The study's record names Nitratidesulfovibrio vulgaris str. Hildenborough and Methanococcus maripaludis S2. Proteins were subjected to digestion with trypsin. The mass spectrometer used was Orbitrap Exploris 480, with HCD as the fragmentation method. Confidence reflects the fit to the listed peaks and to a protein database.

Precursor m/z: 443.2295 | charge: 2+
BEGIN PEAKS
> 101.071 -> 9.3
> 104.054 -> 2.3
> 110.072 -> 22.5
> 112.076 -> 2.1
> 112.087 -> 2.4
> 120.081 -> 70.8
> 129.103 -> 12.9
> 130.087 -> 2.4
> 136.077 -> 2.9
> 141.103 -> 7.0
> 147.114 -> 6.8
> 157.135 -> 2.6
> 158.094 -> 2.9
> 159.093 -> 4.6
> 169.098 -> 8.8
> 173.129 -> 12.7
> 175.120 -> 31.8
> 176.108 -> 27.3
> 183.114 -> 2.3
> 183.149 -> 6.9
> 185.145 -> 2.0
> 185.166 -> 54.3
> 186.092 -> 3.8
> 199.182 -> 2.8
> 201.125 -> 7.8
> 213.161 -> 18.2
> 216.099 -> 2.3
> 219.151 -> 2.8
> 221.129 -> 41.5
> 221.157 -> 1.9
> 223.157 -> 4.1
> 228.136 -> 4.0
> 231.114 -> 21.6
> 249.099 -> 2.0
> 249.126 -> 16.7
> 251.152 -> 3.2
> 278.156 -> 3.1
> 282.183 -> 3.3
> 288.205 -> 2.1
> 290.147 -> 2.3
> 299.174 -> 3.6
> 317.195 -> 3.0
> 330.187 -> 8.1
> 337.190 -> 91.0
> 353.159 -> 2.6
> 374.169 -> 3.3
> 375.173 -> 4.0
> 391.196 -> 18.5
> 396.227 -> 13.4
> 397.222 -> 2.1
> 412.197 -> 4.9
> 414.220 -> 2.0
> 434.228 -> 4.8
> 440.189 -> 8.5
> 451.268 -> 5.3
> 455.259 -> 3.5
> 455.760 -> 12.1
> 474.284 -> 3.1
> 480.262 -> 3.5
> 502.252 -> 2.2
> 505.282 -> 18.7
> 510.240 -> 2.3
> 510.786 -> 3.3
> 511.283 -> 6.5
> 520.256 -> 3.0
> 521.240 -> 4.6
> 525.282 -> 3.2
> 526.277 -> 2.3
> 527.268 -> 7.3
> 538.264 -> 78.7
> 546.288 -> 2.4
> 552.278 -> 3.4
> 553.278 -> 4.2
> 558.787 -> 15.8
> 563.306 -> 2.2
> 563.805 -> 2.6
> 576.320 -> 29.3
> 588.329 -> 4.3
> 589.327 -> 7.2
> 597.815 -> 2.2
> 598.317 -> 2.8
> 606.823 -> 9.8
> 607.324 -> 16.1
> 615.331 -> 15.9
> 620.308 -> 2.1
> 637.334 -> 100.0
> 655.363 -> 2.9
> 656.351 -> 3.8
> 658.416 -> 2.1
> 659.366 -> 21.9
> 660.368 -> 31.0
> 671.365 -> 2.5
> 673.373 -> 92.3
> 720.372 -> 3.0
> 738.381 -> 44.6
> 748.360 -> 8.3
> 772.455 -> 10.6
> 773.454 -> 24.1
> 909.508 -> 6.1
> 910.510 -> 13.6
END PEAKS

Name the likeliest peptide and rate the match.
FTVFTDR
How sure: high, 99%

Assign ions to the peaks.
mz,ion
112.087,imm R-NH3
120.081,imm F
158.094,y(1)-NH3+
175.120,y(1)+
221.129,a(2)+
231.114,b(2)-H2O+
249.126,b(2)+
290.147,y(2)+
330.187,b(3)-H2O+
374.169,y(3)-NH3+
391.196,y(3)+
434.228,p-H2O++
520.256,y(4)-H2O+
521.240,y(4)-NH3+
538.264,y(4)+
620.308,y(5)-NH3+
637.334,y(5)+
720.372,y(6)-H2O+
738.381,y(6)+

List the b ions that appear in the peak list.
b2.

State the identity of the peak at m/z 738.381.
The annotation at m/z 738.381 is y(6)+, which stands for the last 6 residues (TVFTDR), charge 1+.

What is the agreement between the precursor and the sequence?
Taking 443.2269 as the calculated m/z, the error equals +5.9 ppm.